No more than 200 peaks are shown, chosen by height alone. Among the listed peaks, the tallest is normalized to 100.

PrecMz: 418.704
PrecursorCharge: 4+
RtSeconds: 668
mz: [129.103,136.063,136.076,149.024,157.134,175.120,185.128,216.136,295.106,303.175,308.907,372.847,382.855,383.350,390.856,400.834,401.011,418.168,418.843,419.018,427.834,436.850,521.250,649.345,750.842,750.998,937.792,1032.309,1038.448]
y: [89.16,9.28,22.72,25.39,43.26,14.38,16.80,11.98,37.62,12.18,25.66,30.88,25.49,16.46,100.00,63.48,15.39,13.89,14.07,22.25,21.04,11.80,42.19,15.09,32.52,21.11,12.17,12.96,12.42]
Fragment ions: y1+ = 175.120, y4+ = 521.250, y5+ = 649.345, y8+ = 1038.448, b2+ = 185.128, a2+ = 157.134, immonium Y = 136.076
Top hit: ALASKYNC(cam)DKSVC(cam)R
Conf.: good
Theoretical neutral mass: 1670.7869 Da
Bonds covered: 5 of 13
From protein: Ubiquitin-ribosomal protein eL40A fusion protein (RPL40A, P0CH08)
Residues: 84-97
Protein's organism: Saccharomyces cerevisiae
Order taken from the database: A1-L2, A3-Y6, N7-D9, S11-C13

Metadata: The biological source of the sample is Saccharomyces cerevisiae. Sample details: strain: BY4741; material: anti-HA immunoprecipitate of cell lysate; genotype: wild type; treatment: anti-HA immunoprecipitation; medium: YPD; extract: in-gel tryptic digest. Digestion was done with trypsin. Measured on Q Exactive HF (HCD).